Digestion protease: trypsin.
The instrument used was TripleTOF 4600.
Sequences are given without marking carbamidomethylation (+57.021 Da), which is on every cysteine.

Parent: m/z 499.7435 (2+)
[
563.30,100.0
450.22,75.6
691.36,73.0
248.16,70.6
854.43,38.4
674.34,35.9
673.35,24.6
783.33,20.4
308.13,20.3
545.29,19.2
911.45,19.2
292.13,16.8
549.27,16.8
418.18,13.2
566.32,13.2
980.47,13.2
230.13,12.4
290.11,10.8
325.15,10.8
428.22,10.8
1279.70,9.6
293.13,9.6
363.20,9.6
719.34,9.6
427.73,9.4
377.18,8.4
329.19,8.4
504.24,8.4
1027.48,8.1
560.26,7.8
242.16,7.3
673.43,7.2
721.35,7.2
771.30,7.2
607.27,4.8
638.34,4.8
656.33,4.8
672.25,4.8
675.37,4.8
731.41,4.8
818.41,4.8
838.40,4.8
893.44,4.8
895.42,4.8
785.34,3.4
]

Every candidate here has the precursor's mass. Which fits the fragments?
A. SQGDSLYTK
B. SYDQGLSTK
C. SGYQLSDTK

Option C, SGYQLSDTK. Matched b and y fragment ions: 2 for A, 2 for B and 8 for C.

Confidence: very high
Interpreted peaks: 248.16: y2, 290.11: b3-18, 308.13: b3, 418.18: b4-18, 450.22: y4, 545.29: y5-18, 549.27: b5, 563.30: y5, 673.35: y6-18, 674.34: y6-17, 691.36: y6, 854.43: y7, 893.44: y8-18, 911.45: y8